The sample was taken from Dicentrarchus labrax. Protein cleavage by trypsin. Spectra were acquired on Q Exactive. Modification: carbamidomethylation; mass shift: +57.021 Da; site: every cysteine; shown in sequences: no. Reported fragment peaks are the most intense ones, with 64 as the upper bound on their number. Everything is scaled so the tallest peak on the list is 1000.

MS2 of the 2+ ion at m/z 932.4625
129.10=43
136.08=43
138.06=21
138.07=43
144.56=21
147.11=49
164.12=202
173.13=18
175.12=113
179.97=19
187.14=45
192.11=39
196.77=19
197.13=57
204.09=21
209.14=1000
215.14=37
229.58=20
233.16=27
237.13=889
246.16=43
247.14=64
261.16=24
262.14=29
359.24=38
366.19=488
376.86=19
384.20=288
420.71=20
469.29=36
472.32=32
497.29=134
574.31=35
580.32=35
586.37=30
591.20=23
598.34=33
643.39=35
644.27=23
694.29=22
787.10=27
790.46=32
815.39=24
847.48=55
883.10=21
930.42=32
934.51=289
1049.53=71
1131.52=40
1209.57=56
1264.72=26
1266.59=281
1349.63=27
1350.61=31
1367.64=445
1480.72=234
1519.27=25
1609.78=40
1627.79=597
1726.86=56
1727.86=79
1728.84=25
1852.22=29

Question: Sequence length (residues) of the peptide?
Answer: The peptide is 17 residues long.

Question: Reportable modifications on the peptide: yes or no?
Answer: No, none.

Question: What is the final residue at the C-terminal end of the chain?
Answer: R, arginine.

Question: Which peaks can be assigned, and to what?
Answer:
175.12,y1+
187.14,int. IT-CO
197.13,int. IT-H2O
209.14,a2+
215.14,int. IT
233.16,int. FI-CO
237.13,b2+
246.16,y2+
247.14,int. VF
261.16,int. FI
359.24,y3+
366.19,b3-H2O+
384.20,b3+
469.29,a4+
472.32,y4+
497.29,b4+
580.32,b5-H2O+
586.37,y5+
598.34,b5+
643.39,y6+
790.46,y7+
815.39,b7+
847.48,y8+
930.42,b8+
934.51,y9+
1049.53,y10+
1209.57,y11+
1266.59,y12+
1349.63,y13-H2O+
1350.61,y13-NH3+
1367.64,y13+
1480.72,y14+
1609.78,y15-H2O+
1627.79,y15+
1726.86,y16+
1727.86,y16+ 13C

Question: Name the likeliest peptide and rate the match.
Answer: HVFITGCDSGFGNLLAR
Confidence: 99%

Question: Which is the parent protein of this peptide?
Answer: Retinol dehydrogenase 1 (rdh1, A0A8C4IL34), residues 81 to 97.

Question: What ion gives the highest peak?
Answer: The annotation at m/z 209.14 is a2+, which stands for the first 2 residues (HV), charge 1+, minus CO.

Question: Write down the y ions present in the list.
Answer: y1, y2, y3, y4, y5, y6, y7, y8, y9, y10, y11, y12, y13, y14, y15 and y16.

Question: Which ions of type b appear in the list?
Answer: b2, b3, b4, b5, b7 and b8.